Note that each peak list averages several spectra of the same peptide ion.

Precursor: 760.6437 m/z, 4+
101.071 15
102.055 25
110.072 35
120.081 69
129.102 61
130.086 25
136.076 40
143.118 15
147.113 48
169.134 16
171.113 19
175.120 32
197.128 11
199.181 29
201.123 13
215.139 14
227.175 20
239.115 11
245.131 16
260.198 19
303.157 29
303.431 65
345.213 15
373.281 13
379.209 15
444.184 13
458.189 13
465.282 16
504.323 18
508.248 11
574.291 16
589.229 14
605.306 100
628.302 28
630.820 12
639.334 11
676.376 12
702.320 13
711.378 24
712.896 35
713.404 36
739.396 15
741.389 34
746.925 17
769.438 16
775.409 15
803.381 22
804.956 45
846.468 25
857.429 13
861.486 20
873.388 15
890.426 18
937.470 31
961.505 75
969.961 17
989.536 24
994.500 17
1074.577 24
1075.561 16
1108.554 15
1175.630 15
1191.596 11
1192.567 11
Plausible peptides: {"RNDLEISC(+57.02)DSQIALPIQEGEDVLIRR": "90%"}
Mods: carbamidomethylation on C8
Molecular formula: C127H215N39O45S
Monoisotopic mass: 3038.5455 Da
Bond coverage: 9 of 25
From protein: NAD kinase (nadK, P0A7B3)
Peaks accounted for: [(804.956, "y14++"), (136.076, "b2++"), (713.404, "y12++ isotope"), (712.896, "y12++"), (741.389, "b6"), (175.120, "y1"), (628.302, "b5"), (102.055, "imm(E)"), (861.486, "y15++"), (769.438, "y13++"), (101.071, "imm(Q)"), (1192.567, "b21++")]

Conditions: The sample was taken from Escherichia coli. Dissociation method: HCD.